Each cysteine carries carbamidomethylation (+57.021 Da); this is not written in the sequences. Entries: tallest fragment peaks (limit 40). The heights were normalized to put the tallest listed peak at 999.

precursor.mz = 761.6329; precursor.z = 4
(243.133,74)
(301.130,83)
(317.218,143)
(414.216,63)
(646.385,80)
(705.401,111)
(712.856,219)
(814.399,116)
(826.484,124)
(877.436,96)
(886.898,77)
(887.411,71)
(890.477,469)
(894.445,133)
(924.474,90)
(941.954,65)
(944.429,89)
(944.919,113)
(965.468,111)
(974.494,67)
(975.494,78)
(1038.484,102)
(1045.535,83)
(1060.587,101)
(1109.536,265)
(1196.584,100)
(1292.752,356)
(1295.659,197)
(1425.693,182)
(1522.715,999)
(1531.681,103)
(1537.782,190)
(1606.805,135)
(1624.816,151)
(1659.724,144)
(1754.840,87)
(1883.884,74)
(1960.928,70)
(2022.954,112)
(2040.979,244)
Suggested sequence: SKPRPEGLEDSVELSEETGLGQM(+15.99)QLGLK
Estimated probability: 0.90
Mods: oxidation on M23
Explained intensity: 41%
Bonds covered: 12 of 27
Species: Sordaria macrospora
Stretches of unproven order: S1-S11, G21-Q22, M23-L25, G26-K28
Marked peaks: 317.218 y3; 705.401 y6; 890.477 y8; 1060.587 y10; 924.474 y17^2; 1196.584 b11; 1295.659 b12; 712.856 b13^2; 1537.782 b14; 1624.816 b15; 877.436 b16^2; 941.954 b17^2; 2040.979 b19; 826.484 y8-CH4SO; 1606.805 b15-H2O; 2022.954 b19-H2O

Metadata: The material is from Sordaria macrospora. The study asks which proteins interact with the putative nucleoporin POM33 in Sordaria macrospora, and whether it anchors the STRIPAK complex. TagRFP-T pulldowns from a POM33-TagRFP-T complemented deletion strain were compared with a free TagRFP-T control strain, with three biological replicates in two independent experiments, followed by label-free quantification. Proteolysis: trypsin. The spectra were recorded on Q Exactive HF. Note that fragments of known charge are reported as if singly charged.